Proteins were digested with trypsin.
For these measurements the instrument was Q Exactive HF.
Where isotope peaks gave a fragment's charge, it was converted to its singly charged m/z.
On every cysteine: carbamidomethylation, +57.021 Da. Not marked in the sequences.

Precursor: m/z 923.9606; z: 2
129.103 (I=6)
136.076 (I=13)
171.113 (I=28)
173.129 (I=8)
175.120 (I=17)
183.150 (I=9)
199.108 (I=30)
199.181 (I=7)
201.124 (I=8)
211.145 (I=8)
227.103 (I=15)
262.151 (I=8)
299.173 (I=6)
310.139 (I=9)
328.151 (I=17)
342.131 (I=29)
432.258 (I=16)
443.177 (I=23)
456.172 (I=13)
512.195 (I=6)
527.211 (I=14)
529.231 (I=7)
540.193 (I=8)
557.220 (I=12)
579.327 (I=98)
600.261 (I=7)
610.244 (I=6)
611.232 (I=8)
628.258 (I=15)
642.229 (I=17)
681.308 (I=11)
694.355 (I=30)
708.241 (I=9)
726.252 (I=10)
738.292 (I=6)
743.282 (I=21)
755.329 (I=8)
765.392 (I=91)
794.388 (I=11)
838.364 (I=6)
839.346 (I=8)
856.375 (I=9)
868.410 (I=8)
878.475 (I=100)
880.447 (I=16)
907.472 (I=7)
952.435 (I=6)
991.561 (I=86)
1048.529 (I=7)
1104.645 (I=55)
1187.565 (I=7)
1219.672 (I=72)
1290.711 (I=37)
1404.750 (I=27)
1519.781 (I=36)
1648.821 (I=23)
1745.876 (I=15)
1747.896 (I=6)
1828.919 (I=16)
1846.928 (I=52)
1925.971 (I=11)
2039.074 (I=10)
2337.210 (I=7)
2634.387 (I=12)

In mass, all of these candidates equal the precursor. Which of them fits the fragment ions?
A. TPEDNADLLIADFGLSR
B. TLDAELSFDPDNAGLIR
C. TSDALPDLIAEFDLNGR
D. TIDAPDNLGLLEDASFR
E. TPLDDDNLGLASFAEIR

Choice A, TPEDNADLLIADFGLSR.

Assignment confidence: 99%
Annotation: {"a2": 171.113, "int(LS-CO)": 173.129, "y1": 175.120, "b2": 199.108, "int(LS)": 201.124, "int(PE)": 227.103, "y2": 262.151, "b3-H2O": 310.139, "b3": 328.151, "int(PED)": 342.131, "y4": 432.258, "b4": 443.177, "int(PEDN)": 456.172, "int(PEDNA)": 527.211, "a5": 529.231, "b5-NH3": 540.193, "b5": 557.220, "y5": 579.327, "a6": 600.261, "b6-H2O": 610.244, "b6-NH3": 611.232, "b6": 628.258, "y6": 694.355, "b7": 743.282, "y7": 765.392, "b8-H2O": 838.364, "b8-NH3": 839.346, "b8": 856.375, "y8": 878.475, "b9-NH3": 952.435, "y9": 991.561, "y10": 1104.645, "y11": 1219.672, "y12": 1290.711, "y13": 1404.750, "y14": 1519.781, "y15": 1648.821, "y16": 1745.876, "precursor": 1846.928}